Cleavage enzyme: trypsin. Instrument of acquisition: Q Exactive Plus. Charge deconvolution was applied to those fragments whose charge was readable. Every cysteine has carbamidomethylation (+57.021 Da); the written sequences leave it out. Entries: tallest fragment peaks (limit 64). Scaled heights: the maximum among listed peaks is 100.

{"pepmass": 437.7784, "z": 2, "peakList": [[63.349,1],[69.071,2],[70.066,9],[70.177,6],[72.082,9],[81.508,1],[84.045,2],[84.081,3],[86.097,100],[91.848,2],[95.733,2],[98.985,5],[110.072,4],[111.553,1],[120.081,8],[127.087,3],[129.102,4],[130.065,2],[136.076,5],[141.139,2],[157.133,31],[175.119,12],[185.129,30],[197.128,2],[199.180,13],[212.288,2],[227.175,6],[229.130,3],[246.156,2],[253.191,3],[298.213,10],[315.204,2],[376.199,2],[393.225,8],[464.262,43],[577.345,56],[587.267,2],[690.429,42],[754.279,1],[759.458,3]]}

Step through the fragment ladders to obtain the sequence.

Converting the precursor at m/z 437.7784 (2+) to neutral mass gives 873.542 Da.

y ions read from the C-terminal end; the starting point is water plus a proton (19.018):
y1 175.119: +156.101 = R
y2 246.156: +71.037 = A
y3 393.225: +147.069 = F
y4 464.262: +71.037 = A
y5 577.345: +113.083 = L/I
y6 690.429: +113.084 = L/I
Beyond the last y ion, up to the whole peptide (MH+): 184.12 = a gap that may be A + L/I (this step gives no order)

For the b series, read from the N-terminus and start from a proton (1.007):
b2 185.129: +184.122 = a gap that may be A + L/I (this step gives no order)
b3 298.213: +113.084 = L/I

That gives {184.122}LLAFAR; these steps do not settle the rest. Any L could be I.

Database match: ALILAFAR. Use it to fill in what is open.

184.122 Da is AL, whose residues add up to 184.121.
Calculated mass 873.544 Da; observed 873.542 Da.

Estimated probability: 90%
Competing matches: ALLLAFAR, 5%
Fragment assignments (best match): 86.097 immonium L/I, 120.081 immonium F, 157.133 a2, 175.119 y1, 185.129 b2, 199.180 int LI-CO, 227.175 int LI, 229.130 y2-NH3, 246.156 y2, 298.213 b3, 376.199 y3-NH3, 393.225 y3, 464.262 y4, 577.345 y5, 690.429 y6